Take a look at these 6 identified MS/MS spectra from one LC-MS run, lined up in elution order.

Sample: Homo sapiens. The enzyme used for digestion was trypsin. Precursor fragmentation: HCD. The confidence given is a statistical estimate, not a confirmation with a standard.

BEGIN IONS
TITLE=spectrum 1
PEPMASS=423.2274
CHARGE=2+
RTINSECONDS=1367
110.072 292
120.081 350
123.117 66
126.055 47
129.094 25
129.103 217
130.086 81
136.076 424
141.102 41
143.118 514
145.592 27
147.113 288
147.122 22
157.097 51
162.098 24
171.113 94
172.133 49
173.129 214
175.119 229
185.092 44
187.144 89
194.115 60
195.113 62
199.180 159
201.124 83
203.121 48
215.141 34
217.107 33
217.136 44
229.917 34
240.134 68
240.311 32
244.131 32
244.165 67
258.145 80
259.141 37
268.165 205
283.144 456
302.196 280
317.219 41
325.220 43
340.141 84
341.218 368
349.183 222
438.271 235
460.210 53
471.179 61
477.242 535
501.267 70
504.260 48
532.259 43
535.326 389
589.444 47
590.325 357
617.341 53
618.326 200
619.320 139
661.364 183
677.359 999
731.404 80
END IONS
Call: FYPPPPK - strong, 90%
Peak labels: 147.11 [y1+ +K], 244.17 [y2+ +P], 341.22 [y3+ +P], 438.27 [y4+ +P], 535.33 [y5+ +P], 268.17 [y5++], 129.10 [y1-H2O+], 130.09 [y1-NH3+], 283.14 [a2+], 120.08 [imm. F], 136.08 [imm. Y]

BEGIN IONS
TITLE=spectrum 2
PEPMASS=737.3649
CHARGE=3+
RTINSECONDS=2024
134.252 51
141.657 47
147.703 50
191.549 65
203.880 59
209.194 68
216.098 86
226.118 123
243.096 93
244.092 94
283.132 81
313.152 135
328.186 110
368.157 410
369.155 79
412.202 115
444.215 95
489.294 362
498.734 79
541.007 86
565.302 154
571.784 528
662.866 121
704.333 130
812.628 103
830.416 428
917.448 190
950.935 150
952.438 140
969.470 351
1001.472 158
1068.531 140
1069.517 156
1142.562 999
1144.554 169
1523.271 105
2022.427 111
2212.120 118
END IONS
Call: VPLSNENSQVPQSPEDWRK - strong, 90%
Peak labels: 489.29 [y3+ +WRK], 830.42 [y6+ +PED], 917.45 [y7+ +S], 1142.56 [y9+ +PQ], 571.78 [y9++], 969.47 [b9+], 1068.53 [b10+ +V], 952.44 [b9-NH3+], 216.10 [internal-SQ], 226.12 [internal-PQ], 244.09 [internal-NE], 313.15 [internal-PQS]

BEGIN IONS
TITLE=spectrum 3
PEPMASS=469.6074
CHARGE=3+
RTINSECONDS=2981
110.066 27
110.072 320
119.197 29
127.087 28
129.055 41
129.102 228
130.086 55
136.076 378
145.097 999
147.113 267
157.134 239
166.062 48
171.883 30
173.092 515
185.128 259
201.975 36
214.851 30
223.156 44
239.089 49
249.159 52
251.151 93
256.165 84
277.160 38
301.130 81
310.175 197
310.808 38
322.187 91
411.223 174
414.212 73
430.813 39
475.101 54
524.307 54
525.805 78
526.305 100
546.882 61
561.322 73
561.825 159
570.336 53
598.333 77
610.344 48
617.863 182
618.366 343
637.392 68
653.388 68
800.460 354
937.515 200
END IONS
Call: TALALHYLLTYK - very strong, 99%
Peak labels: 147.11 [y1+ +K], 310.18 [y2+ +Y], 411.22 [y3+ +T], 524.31 [y4+ +L], 637.39 [y5+ +L], 800.46 [y6+ +Y], 937.52 [y7+ +H], 525.81 [y8++ +L], 561.32 [y9++ +A], 617.86 [y10++ +L], 653.39 [y11++ +A], 173.09 [b2+ +TA], 129.10 [y1-H2O+], 130.09 [y1-NH3+], 145.10 [a2+], 157.13 [internal-AL-CO], 185.13 [internal-AL], 223.16 [internal-LH-CO], 251.15 [internal-LH], 256.17 [internal-ALA], 301.13 [internal-HY], 322.19 [internal-ALH], 414.21 [internal-LHY], 110.07 [imm. H], 136.08 [imm. Y], 526.31 [y8++ 13C]

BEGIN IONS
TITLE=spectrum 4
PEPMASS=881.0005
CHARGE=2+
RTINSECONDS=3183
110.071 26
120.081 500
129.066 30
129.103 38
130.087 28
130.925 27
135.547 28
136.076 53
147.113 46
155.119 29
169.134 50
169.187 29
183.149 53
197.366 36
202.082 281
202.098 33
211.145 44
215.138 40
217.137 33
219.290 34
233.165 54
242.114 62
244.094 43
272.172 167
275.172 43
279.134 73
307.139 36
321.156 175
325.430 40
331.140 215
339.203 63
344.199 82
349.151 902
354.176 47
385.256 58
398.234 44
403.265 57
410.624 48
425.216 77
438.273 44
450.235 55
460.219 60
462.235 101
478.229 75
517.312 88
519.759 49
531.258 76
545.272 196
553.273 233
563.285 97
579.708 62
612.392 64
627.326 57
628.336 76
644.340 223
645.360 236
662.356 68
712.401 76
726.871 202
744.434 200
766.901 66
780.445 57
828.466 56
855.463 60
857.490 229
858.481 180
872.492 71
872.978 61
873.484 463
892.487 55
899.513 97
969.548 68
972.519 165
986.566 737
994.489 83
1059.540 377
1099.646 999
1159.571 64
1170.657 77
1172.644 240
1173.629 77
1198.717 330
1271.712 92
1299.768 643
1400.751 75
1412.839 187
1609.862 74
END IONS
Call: NSFITVLIEVQNKQK - very strong, 99%
Peak labels: 147.11 [y1+ +K], 275.17 [y2+ +Q], 403.27 [y3+ +K], 517.31 [y4+ +N], 645.36 [y5+ +Q], 744.43 [y6+ +V], 873.48 [y7+ +E], 986.57 [y8+ +I], 1099.65 [y9+ +L], 1198.72 [y10+ +V], 1299.77 [y11+ +T], 1412.84 [y12+ +I], 202.08 [b2+ +NS], 349.15 [b3+ +F], 462.24 [b4+ +I], 563.29 [b5+ +T], 662.36 [b6+ +V], 129.10 [y1-H2O+], 130.09 [y1-NH3+], 385.26 [y3-H2O+], 628.34 [y5-NH3+], 855.46 [y7-H2O+], 969.55 [y8-NH3+], 331.14 [b3-H2O+], 545.27 [b5-H2O+], 644.34 [b6-H2O+], 321.16 [a3+], 872.49 [prec-NH3++], 215.14 [internal-IT], 120.08 [imm. F]

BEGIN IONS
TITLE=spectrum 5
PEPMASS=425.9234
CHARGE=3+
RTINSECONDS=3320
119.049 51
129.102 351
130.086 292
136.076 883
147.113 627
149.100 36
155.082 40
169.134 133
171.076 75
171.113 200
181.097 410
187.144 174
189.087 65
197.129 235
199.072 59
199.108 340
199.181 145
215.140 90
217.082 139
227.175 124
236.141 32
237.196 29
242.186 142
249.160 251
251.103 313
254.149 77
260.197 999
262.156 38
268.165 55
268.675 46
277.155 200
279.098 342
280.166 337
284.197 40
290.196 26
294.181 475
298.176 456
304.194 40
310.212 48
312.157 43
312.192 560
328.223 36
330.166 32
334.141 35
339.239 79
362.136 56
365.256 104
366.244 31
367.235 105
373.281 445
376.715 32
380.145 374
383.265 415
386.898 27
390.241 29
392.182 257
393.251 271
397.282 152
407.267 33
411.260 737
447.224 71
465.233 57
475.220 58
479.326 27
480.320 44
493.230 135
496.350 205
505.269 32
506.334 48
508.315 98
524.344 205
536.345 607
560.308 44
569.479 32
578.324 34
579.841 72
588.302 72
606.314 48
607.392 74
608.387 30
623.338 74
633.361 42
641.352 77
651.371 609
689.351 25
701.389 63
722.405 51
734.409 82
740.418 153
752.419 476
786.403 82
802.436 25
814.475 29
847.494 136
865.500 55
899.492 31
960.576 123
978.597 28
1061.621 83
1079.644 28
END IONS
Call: VPTLLTDYILK - very strong, 99%
Peak labels: 147.11 [y1+ +K], 260.20 [y2+ +L], 373.28 [y3+ +I], 187.14 [y3++], 536.35 [y4+ +Y], 268.68 [y4++], 651.37 [y5+ +D], 752.42 [y6+ +T], 376.72 [y6++], 865.50 [y7+ +L], 1079.64 [y9+ +TL], 197.13 [b2+ +VP], 298.18 [b3+ +T], 411.26 [b4+ +L], 524.34 [b5+ +L], 740.42 [b7+ +TD], 129.10 [y1-H2O+], 130.09 [y1-NH3+], 242.19 [y2-H2O+], 633.36 [y5-H2O+], 734.41 [y6-H2O+], 847.49 [y7-H2O+], 960.58 [y8-H2O+], 1061.62 [y9-H2O+], 579.84 [y10-H2O++], 280.17 [b3-H2O+], 393.25 [b4-H2O+], 506.33 [b5-H2O+], 722.41 [b7-H2O+], 169.13 [a2+], 383.27 [a4+], 496.35 [a5+], 171.11 [internal-PT-CO], 181.10 [internal-PT-H2O], 189.09 [internal-TD-CO], 199.07 [internal-TD-H2O], 199.11 [internal-PT], 199.18 [internal-LL-CO], 215.14 [internal-TL], 217.08 [internal-TD], 227.18 [internal-LL], 249.16 [internal-YI-CO], 251.10 [internal-DY-CO], 277.16 [internal-YI], 279.10 [internal-DY], 294.18 [internal-PTL-H2O], 310.21 [internal-TLL-H2O], 312.16 [internal-LTD-H2O], 312.19 [internal-PTL], 328.22 [internal-TLL], 330.17 [internal-LTD], 362.14 [internal-TDY-H2O], 380.15 [internal-TDY], 390.24 [internal-YIL], 392.18 [internal-DYI], 493.23 [internal-LTDY], 505.27 [internal-DYIL], 641.35 [internal-PTLLTD], 136.08 [imm. Y]

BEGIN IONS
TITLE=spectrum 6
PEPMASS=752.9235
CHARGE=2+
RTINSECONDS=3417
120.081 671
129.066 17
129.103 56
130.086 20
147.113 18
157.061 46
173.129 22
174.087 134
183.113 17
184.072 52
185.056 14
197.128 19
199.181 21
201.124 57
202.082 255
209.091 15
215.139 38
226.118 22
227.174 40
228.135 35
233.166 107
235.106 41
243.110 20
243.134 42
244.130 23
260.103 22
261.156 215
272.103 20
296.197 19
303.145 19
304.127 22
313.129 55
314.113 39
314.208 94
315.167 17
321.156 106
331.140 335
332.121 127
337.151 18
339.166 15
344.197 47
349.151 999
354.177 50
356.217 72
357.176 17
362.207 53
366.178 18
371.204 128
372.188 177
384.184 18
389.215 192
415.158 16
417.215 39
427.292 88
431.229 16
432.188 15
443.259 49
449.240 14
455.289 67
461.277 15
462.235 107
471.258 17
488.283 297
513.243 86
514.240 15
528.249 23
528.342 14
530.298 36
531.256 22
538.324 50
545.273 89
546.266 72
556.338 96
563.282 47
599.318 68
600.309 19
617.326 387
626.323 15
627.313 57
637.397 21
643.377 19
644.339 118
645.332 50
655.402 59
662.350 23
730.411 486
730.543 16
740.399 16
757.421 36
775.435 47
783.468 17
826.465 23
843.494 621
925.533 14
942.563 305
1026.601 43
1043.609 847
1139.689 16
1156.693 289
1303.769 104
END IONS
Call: NSFITVLIEVQNK - very strong, 99%
Peak labels: 147.11 [y1+ +K], 261.16 [y2+ +N], 389.22 [y3+ +Q], 488.28 [y4+ +V], 617.33 [y5+ +E], 730.41 [y6+ +I], 843.49 [y7+ +L], 942.56 [y8+ +V], 1043.61 [y9+ +T], 1156.69 [y10+ +I], 1303.77 [y11+ +F], 202.08 [b2+ +NS], 349.15 [b3+ +F], 462.24 [b4+ +I], 563.28 [b5+ +T], 662.35 [b6+ +V], 775.44 [b7+ +L], 129.10 [y1-H2O+], 130.09 [y1-NH3+], 244.13 [y2-NH3+], 371.20 [y3-H2O+], 372.19 [y3-NH3+], 471.26 [y4-NH3+], 599.32 [y5-H2O+], 826.47 [y7-NH3+], 925.53 [y8-NH3+], 643.38 [y11-H2O++], 184.07 [b2-H2O+], 185.06 [b2-NH3+], 331.14 [b3-H2O+], 332.12 [b3-NH3+], 545.27 [b5-H2O+], 644.34 [b6-H2O+], 757.42 [b7-H2O+], 174.09 [a2+], 321.16 [a3+], 173.13 [internal-TV-CO], 183.11 [internal-TV-H2O], 197.13 [internal-IT-H2O], 199.18 [internal-LI-CO], 201.12 [internal-TV], 215.14 [internal-IT], 227.17 [internal-LI], 228.14 [internal-VQ], 235.11 [internal-SF], 243.11 [internal-QN], 243.13 [internal-IE], 296.20 [internal-ITV-H2O], 314.21 [internal-ITV], 339.17 [internal-EVQ-H2O], 344.20 [internal-FIT-H2O], 356.22 [internal-LIE], 357.18 [internal-EVQ], 362.21 [internal-FIT], 427.29 [internal-ITVL], 449.24 [internal-SFIT], 455.29 [internal-VLIE], 461.28 [internal-FITV], 120.08 [imm. F]